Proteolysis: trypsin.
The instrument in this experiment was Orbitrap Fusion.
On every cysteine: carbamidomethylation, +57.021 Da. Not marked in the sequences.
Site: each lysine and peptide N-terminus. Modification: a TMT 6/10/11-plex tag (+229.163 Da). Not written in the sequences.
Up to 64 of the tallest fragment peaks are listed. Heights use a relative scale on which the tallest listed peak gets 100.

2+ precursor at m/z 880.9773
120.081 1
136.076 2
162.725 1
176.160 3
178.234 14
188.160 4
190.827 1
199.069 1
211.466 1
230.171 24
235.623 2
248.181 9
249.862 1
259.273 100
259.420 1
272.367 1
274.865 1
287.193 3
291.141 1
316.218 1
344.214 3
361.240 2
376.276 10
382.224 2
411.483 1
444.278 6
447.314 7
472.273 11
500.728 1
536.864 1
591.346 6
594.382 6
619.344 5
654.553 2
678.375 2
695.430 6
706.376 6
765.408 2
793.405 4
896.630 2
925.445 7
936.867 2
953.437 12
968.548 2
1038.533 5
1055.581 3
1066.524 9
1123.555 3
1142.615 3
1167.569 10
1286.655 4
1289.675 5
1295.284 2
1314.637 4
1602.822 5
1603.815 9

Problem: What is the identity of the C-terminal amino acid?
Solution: Lysine, written K.

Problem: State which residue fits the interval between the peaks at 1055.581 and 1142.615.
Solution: Here the gap is 87.034, a match for serine (S) with its residue mass of 87.032.

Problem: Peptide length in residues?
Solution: Its length is 12 residues.

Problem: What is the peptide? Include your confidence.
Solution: GGQFSSCLTFAK (secure, 99%)

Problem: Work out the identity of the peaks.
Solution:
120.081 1 imm. F
136.076 2 none
162.725 1 none
176.160 3 none
178.234 14 none
188.160 4 none
190.827 1 none
199.069 1 none
211.466 1 none
230.171 24 whole tag
235.623 2 none
248.181 9 none
249.862 1 none
259.273 100 none
259.420 1 none
272.367 1 none
274.865 1 none
287.193 3 b1+
291.141 1 none
316.218 1 a2+
344.214 3 b2+
361.240 2 none
376.276 10 y1+
382.224 2 none
411.483 1 none
444.278 6 a3+
447.314 7 y2+
472.273 11 b3+
500.728 1 none
536.864 1 none
591.346 6 a4+
594.382 6 y3+
619.344 5 b4+
654.553 2 none
678.375 2 a5+
695.430 6 y4+
706.376 6 b5+
765.408 2 a6+
793.405 4 b6+
896.630 2 none
925.445 7 a7+
936.867 2 none
953.437 12 b7+
968.548 2 y6+
1038.533 5 a8+
1055.581 3 y7+
1066.524 9 b8+
1123.555 3 none
1142.615 3 y8+
1167.569 10 b9+
1286.655 4 none
1289.675 5 y9+
1295.284 2 none
1314.637 4 b10+
1602.822 5 none
1603.815 9 none